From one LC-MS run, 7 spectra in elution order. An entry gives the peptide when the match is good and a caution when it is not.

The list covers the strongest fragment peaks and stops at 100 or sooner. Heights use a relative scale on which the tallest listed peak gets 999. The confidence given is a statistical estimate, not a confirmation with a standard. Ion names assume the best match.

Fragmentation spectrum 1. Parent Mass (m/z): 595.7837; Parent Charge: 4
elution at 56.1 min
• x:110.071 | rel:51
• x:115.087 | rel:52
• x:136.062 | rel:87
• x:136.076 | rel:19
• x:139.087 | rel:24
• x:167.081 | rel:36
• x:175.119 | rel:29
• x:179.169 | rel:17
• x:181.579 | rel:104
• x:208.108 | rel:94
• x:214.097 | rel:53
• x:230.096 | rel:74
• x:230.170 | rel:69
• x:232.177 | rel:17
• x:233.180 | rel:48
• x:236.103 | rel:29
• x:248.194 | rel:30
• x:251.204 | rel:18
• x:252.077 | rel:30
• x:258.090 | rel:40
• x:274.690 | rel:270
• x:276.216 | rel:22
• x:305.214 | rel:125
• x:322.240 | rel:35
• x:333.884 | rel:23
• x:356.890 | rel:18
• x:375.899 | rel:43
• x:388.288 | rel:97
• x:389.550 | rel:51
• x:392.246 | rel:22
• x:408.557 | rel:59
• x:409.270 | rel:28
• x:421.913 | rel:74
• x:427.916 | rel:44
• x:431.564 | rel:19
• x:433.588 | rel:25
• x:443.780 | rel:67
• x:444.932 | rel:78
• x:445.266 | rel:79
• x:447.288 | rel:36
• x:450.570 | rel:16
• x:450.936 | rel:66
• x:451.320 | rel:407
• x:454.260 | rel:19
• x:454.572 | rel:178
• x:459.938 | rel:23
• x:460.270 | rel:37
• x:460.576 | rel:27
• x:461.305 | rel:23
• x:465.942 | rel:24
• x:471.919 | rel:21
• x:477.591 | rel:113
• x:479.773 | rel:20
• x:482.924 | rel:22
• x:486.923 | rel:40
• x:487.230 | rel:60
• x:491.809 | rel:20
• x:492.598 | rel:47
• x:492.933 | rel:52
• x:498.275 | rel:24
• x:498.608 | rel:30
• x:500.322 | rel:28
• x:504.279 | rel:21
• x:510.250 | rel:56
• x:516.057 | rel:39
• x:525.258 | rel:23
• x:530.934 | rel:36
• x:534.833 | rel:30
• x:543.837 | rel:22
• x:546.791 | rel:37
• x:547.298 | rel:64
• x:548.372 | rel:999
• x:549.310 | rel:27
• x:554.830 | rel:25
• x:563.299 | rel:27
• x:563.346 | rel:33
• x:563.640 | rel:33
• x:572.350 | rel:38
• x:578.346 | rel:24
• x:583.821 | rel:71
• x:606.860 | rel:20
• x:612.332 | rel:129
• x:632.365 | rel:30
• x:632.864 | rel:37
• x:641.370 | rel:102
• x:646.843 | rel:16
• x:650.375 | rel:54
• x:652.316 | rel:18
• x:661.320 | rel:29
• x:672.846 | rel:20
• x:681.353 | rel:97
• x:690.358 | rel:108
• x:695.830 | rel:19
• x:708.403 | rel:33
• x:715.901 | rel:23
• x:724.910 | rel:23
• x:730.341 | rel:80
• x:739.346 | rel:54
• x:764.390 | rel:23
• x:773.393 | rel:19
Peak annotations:
ion	m/z
y1	451.320
y2	548.372
y2++	274.690
y3	708.403
b1	392.246
b4++	409.270
b6++	549.310
b8++	661.320
b5-H3PO4++	443.780
b6-H3PO4++	500.322
b7-H3PO4++	583.821
b8-H3PO4++	612.332
b8-H2O++	652.316
b9-H2O++	695.830
b10-H3PO4++	739.346
cleaved tag	305.214
Potential peptides:
1. (+304.21)-SLRRS(+79.97)LS(+79.97)GSS(+79.97)PC(+57.02)PK(+304.21) 50%
2. (+304.21)-SLRRS(+79.97)LS(+79.97)GS(+79.97)SPC(+57.02)PK(+304.21) 40%
The fragments leave the site open.

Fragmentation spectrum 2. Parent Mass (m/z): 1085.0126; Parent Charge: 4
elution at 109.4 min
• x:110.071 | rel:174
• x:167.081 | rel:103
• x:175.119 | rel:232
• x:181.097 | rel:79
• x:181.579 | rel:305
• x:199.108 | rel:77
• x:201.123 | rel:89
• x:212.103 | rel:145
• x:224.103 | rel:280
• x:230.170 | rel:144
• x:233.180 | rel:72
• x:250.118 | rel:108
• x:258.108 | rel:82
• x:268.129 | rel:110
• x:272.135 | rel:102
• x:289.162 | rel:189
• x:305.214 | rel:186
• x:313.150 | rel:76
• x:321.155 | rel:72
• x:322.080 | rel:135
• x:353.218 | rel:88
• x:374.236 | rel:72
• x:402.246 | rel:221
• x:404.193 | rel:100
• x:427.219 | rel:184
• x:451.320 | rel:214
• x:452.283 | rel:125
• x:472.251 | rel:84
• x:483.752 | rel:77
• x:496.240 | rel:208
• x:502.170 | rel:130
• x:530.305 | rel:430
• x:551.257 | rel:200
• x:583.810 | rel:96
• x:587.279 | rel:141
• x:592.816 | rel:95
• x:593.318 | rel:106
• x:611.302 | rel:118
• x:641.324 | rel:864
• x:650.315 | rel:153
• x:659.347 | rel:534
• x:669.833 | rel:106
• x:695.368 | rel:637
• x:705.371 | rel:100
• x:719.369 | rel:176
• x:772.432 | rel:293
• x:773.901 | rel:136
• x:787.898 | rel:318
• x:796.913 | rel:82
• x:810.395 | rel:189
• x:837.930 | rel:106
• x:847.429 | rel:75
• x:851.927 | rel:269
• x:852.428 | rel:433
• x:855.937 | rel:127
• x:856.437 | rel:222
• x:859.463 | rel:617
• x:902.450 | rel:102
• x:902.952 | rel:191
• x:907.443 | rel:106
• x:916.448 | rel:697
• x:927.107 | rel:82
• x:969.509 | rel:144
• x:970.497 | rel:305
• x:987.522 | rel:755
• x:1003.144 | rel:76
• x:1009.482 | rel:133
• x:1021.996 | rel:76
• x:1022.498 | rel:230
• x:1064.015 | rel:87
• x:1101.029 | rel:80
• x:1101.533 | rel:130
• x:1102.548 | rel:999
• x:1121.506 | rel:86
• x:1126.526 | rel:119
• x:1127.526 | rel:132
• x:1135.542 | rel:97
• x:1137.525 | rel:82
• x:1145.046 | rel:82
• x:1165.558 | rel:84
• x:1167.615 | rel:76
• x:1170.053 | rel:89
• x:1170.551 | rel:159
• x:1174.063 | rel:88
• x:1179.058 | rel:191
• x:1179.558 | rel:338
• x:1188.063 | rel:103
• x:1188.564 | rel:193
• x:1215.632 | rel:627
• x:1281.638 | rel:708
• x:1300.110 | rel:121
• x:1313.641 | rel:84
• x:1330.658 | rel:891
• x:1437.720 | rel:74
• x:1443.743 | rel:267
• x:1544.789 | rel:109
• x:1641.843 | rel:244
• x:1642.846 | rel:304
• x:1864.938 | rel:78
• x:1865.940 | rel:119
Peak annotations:
ion	m/z
y1	175.119
y2	289.162
y3	402.246
y4	530.305
y5	659.347
y6	772.432
y7	859.463
y8	987.522
y9	1102.548
y10	1215.632
y11	1330.658
y12	1443.743
y13	1544.789
y14	1641.843
b1	452.283
b3	695.368
b4	810.395
b5++	483.752
b7++	583.810
b8	1281.638
b8++	641.324
b9++	669.833
b10	1437.720
b10++	719.369
b11++	787.898
b12++	851.927
b13++	916.448
b13+++	611.302
b15++	1021.996
y2-NH3	272.135
y8-H2O	969.509
y8-NH3	970.497
y11-NH3	1313.641
y15-H2O++	855.937
y17-H2O	1864.938
b13-H2O++	907.443
b18-H3PO4++	1135.542
b19-H3PO4++	1179.058
internal-PT-H2O	181.097
internal-PT	199.108
internal-VT	201.123
internal-PN	212.103
internal-QE	258.108
internal-PTLD	427.219
internal-DRVT	472.251
imm(H)	110.071
cleaved tag	305.214
b12++ isotope	852.428
y15-H2O++ isotope	856.437
b19-H3PO4++ isotope	1179.558
y14 isotope	1642.846
y17-H2O isotope	1865.940
Potential peptides:
1. (+304.21)-FQDDRVTN(+0.98)GVHQEPNT(+79.97)GSSPGSPTLDIDQSIEQLNR 90%
PTMs: a TMTpro tag on the N-terminus, deamidation on N8 and phosphorylation on T16 | Chemical formula: C172[13C]7H284N51[15N]2O70P | Theoretical neutral mass: 4336.0206 Da | Precursor mass error: +0.2 ppm

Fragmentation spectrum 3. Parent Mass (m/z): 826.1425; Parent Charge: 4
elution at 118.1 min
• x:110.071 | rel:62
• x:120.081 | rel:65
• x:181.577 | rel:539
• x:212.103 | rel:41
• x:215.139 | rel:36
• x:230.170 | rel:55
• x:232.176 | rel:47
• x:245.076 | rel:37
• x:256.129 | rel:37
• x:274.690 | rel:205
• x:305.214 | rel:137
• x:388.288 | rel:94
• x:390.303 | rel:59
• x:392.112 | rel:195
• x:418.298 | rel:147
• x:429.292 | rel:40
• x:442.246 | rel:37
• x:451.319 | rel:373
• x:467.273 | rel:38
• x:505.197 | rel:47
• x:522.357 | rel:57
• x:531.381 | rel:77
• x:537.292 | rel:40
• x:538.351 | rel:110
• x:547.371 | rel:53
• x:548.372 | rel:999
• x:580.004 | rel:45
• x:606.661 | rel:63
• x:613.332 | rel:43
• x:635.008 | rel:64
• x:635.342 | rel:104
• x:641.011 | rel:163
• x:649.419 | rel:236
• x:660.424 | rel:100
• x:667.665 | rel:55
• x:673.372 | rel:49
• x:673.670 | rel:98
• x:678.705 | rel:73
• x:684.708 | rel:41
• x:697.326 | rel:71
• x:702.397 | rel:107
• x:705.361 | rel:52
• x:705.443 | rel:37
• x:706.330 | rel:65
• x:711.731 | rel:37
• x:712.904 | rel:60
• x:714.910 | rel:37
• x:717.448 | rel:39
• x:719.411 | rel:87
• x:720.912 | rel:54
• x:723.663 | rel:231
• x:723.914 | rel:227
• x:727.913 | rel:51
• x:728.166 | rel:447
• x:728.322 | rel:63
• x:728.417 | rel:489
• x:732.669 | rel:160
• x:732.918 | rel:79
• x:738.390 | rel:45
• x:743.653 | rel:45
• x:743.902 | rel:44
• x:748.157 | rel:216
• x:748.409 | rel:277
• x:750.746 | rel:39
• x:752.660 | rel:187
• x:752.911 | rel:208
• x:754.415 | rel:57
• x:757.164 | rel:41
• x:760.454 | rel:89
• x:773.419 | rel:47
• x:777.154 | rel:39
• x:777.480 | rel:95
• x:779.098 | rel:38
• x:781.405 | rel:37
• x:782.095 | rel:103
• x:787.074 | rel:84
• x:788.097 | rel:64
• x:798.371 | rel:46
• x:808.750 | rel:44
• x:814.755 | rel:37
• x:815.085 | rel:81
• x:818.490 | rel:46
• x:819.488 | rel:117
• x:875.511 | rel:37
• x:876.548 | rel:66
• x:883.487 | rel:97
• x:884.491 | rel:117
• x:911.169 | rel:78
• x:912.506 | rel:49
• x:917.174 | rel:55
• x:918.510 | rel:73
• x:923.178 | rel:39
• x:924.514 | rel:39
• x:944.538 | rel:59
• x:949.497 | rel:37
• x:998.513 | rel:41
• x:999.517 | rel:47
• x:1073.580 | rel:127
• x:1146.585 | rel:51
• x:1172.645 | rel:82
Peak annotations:
ion	m/z
y1	451.319
y2	548.372
y2++	274.690
y3	649.419
y4	777.480
y5	876.548
b1	418.298
b2	531.381
b3	660.424
b4	717.448
b5	818.490
b6	875.511
y4-NH3	760.454
b7-H3PO4	944.538
b8-H3PO4	1073.580
b9-H3PO4	1172.645
a1	390.303
cleaved tag	305.214
Potential peptides:
1. (+304.21)-LLEGTGS(+79.97)EVS(+79.97)S(+79.97)TRRGGT(+79.97)LVQTPK(+304.21) 35%
2. (+304.21)-LLEGTGS(+79.97)EVS(+79.97)S(+79.97)T(+79.97)RRGGTLVQTPK(+304.21) 25%
3. (+304.21)-LLEGTGS(+79.97)EVSS(+79.97)T(+79.97)RRGGT(+79.97)LVQTPK(+304.21) 25%
4. (+304.21)-LLEGTGS(+79.97)EVS(+79.97)ST(+79.97)RRGGT(+79.97)LVQTPK(+304.21) 15%
The fragments leave the site open.

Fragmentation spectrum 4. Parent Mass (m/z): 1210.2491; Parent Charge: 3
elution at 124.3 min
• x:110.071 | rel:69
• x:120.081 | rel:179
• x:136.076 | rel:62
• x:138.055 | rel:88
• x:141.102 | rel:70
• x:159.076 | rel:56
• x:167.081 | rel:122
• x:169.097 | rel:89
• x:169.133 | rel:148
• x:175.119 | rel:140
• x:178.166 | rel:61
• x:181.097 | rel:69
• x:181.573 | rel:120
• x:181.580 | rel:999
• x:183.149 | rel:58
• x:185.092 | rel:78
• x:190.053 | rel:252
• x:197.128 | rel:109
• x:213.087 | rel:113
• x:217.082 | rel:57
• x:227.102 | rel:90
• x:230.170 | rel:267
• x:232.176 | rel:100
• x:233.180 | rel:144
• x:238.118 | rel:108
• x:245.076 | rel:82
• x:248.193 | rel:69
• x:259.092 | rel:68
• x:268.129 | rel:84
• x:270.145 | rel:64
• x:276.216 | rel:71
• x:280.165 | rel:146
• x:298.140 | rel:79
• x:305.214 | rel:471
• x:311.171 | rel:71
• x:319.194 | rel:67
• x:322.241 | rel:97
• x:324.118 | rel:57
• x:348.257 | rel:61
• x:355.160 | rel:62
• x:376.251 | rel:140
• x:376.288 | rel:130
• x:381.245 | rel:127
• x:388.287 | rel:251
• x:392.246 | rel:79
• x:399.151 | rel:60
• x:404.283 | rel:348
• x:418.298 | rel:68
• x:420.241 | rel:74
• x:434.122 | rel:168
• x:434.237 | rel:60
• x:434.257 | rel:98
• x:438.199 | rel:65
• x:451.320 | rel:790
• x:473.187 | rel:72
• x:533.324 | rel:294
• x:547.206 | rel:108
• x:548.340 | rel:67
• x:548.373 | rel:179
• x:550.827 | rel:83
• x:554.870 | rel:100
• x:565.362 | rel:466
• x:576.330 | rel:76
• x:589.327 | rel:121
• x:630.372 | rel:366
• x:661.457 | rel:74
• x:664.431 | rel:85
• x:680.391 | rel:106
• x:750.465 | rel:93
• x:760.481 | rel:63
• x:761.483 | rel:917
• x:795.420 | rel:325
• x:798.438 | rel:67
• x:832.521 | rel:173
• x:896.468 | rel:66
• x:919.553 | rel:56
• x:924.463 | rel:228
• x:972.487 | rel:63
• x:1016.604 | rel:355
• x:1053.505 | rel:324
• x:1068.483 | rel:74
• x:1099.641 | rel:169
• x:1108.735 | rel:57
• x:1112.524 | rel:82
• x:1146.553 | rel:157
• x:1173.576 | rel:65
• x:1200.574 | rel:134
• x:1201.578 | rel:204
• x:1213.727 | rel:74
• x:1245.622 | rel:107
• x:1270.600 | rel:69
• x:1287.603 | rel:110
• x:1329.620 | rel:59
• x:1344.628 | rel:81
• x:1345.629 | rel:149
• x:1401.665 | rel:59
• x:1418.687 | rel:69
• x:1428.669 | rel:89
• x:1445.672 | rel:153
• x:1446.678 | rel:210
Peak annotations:
ion	m/z
y1	451.320
y2	565.362
y3	664.431
y4	761.483
y4++	381.245
y5	832.521
y6	919.553
y7	1016.604
b1	404.283
b2	533.324
b3	680.391
b4	795.420
b5	924.463
b6	1053.505
b7	1200.574
b8	1287.603
b9	1344.628
b10	1445.672
y2-NH3	548.340
y8-H3PO4	1099.641
a1	376.288
a5	896.468
internal-TPA	270.145
internal-PAE	298.140
internal-PVN	311.171
internal-PAEG	355.160
imm(F)	120.081
cleaved tag	305.214
b7 isotope	1201.578
b9 isotope	1345.629
b10 isotope	1446.678
Potential peptides:
1. (+304.21)-VEFDEEFSGTPAEGTGEETLT(+79.97)PSAPVNK(+304.21) at M+2 90%
PTMs: a TMTpro tag on the N-terminus, phosphorylation on T21 and a TMTpro tag on K28 | Chemical formula: C143[13C]14H243N32[15N]4O59P | Theoretical neutral mass: 3625.7210 Da

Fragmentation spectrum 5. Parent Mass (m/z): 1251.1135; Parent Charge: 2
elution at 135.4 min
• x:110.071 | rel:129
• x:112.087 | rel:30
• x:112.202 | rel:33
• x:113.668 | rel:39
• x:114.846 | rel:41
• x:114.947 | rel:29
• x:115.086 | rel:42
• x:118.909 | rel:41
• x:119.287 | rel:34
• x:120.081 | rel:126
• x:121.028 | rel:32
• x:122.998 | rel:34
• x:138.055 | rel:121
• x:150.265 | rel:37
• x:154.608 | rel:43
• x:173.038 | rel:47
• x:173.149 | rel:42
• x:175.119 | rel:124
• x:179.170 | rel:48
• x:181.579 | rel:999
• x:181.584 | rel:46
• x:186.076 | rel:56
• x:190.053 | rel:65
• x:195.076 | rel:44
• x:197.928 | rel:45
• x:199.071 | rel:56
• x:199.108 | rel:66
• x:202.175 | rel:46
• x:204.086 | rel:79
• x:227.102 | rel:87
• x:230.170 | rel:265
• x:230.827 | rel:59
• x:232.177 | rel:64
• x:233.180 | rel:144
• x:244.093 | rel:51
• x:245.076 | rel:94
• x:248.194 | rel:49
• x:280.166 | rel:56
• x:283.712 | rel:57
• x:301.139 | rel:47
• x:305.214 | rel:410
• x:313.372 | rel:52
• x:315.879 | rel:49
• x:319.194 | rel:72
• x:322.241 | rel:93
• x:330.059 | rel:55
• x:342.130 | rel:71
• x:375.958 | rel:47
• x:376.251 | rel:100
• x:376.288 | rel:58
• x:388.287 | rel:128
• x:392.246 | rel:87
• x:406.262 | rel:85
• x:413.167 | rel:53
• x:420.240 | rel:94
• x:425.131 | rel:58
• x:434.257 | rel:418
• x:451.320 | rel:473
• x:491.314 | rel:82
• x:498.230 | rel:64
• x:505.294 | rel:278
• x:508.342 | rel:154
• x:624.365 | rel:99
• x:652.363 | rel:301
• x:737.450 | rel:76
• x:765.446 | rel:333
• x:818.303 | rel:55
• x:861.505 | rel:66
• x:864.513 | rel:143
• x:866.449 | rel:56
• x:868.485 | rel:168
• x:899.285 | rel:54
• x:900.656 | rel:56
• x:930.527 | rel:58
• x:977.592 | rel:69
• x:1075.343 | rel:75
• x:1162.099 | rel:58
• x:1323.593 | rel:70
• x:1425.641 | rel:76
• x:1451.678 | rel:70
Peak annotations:
ion	m/z
y1	451.320
y2	508.342
y5	868.485
b1	434.257
b2	505.294
b3	652.363
b4	765.446
b5	864.513
b6	977.592
y2-NH3	491.314
y10-H3PO4	1425.641
a1	406.262
a3	624.365
a4	737.450
imm(F)	120.081
cleaved tag	305.214
Potential peptides:
1. (+304.21)-EAFLVLS(+79.97)DEEDLSC(+57.02)GK(+304.21) at M+1 90%
PTMs: a TMTpro tag on the N-terminus, phosphorylation on S7, carbamidomethylation on C14 and a TMTpro tag on K16 | Chemical formula: C93[13C]14H173N20[15N]4O39PS | Theoretical neutral mass: 2499.2101 Da | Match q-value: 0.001

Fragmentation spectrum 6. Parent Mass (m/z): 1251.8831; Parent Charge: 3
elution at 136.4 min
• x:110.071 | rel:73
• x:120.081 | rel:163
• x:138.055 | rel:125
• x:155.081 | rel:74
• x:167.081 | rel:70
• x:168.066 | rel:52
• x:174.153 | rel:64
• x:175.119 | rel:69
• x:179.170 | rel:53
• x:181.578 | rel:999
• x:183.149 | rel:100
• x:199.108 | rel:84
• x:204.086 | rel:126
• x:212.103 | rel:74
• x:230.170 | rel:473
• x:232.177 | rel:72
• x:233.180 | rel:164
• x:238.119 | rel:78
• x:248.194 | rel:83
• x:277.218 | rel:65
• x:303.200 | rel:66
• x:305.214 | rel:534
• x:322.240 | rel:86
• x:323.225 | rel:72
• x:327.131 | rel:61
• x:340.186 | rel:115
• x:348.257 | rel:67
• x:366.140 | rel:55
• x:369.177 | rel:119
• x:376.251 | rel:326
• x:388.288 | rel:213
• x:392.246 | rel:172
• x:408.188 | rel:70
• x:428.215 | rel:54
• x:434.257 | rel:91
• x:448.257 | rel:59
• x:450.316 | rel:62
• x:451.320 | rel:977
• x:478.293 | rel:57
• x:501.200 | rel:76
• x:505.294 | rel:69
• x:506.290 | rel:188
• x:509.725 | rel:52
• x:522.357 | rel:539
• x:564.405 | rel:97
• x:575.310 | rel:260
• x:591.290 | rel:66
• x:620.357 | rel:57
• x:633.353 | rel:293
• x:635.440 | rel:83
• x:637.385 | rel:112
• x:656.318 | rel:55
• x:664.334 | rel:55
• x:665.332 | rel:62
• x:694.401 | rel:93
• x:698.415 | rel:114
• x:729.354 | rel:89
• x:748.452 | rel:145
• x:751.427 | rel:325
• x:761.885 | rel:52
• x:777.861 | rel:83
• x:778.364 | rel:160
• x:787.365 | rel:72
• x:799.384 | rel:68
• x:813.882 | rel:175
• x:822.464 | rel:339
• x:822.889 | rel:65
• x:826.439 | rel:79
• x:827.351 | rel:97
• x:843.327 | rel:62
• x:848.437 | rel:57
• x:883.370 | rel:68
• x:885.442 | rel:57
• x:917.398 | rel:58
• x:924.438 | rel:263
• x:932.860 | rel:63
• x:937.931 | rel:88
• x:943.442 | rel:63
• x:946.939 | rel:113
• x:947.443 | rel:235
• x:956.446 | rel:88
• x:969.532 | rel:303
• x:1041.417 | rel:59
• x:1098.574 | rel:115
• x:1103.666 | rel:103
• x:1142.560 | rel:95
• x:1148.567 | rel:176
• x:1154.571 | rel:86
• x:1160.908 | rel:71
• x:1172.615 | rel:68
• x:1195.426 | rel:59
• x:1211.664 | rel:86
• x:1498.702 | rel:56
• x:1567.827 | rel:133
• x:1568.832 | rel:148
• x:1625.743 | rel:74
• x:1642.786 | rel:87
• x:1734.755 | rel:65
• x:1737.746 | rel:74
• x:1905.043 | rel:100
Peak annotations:
ion	m/z
y1	451.320
y2	522.357
y3	637.385
y4	694.401
y5	751.427
y6	822.464
y7	969.532
y8	1098.574
y9	1211.664
y13	1567.827
b1	392.246
b2	506.290
y3-NH3	620.357
b3-H3PO4	575.310
b6-H3PO4	924.438
a2	478.293
imm(F)	120.081
cleaved tag	305.214
y13 isotope	1568.832
Potential peptides:
1. (+304.21)-SNS(+79.97)FSDEREFS(+79.97)APST(+79.97)PTGTLEFAGGDAK(+304.21) 30%
2. (+304.21)-SNS(+79.97)FSDEREFSAPS(+79.97)T(+79.97)PTGTLEFAGGDAK(+304.21) 25%
3. (+304.21)-SNS(+79.97)FSDEREFS(+79.97)APS(+79.97)TPTGTLEFAGGDAK(+304.21) 10%
4. (+304.21)-SNSFS(+79.97)DEREFS(+79.97)APST(+79.97)PTGTLEFAGGDAK(+304.21) 5%
The fragments leave the site open.

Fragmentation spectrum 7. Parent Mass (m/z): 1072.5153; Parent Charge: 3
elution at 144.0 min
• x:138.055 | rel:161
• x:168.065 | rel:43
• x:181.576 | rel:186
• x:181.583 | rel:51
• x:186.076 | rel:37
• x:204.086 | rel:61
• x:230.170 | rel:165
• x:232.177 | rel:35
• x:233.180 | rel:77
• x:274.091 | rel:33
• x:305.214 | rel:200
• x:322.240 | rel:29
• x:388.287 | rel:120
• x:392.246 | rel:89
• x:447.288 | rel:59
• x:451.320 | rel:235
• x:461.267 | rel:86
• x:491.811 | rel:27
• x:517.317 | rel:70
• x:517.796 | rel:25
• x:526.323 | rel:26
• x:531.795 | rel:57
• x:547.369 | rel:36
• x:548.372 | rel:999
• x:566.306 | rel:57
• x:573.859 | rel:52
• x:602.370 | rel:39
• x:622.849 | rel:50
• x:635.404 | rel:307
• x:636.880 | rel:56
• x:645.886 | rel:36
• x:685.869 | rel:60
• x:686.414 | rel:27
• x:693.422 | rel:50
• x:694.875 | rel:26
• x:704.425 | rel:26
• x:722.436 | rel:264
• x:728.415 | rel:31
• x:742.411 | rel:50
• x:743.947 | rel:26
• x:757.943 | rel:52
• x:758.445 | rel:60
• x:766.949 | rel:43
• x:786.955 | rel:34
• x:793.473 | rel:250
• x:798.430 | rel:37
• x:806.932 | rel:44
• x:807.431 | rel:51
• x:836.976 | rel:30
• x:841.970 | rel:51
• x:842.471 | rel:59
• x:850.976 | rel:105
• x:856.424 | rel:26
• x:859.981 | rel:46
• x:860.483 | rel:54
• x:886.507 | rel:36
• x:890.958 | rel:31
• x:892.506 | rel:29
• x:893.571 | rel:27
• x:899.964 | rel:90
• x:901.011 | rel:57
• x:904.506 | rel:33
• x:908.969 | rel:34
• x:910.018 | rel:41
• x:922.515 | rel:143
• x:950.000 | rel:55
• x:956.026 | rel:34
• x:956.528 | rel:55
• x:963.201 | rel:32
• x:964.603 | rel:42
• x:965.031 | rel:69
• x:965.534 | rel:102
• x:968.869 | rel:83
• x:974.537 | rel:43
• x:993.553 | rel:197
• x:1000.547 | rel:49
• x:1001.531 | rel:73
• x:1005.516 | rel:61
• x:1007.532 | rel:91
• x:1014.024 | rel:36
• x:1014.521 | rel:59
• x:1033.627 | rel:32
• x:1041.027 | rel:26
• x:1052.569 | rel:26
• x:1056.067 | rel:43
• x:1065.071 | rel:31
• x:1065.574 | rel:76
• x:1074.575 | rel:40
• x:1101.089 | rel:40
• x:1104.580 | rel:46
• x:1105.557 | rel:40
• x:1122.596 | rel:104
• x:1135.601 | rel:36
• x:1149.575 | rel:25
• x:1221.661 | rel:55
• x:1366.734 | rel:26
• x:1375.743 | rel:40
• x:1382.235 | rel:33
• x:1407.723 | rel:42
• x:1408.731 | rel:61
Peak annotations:
ion	m/z
y1	451.320
y2	548.372
y3	635.404
y4	722.436
y5	793.473
y6	922.515
y7	993.553
y8	1122.596
y9	1221.661
y11	1407.723
b1	392.246
b4++	531.795
y4-H2O	704.425
y6-H2O	904.506
y8-H2O	1104.580
b2-H3PO4	461.267
b3-H3PO4	893.571
b3-H3PO4++	447.288
b4-H3PO4	964.603
b5-H3PO4++	566.306
b6-H3PO4++	622.849
cleaved tag	305.214
y11 isotope	1408.731
Potential peptides:
1. (+304.21)-SS(+79.97)K(+304.21)AS(+79.97)LGS(+79.97)LEGEVEAEASSPK(+304.21) 90%
2. (+304.21)-S(+79.97)SK(+304.21)AS(+79.97)LGS(+79.97)LEGEVEAEASSPK(+304.21) 10%
The fragments leave the site open.
PTMs: a TMTpro tag on the N-terminus, phosphorylation on S2, a TMTpro tag on K3, phosphorylation on S5, phosphorylation on S8 and a TMTpro tag on K21 | Chemical formula: C109[13C]21H221N26[15N]6O54P3 | Theoretical neutral mass: 3214.5270 Da | Precursor mass error: -0.9 ppm | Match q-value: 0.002

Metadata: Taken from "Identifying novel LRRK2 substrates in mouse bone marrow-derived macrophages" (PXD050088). organism=Mus musculus. Sample conditions: material: bone marrow-derived macrophages. The digest was prepared with trypsin. Spectra were acquired by HCD fragmentation; the instrument was Orbitrap Eclipse.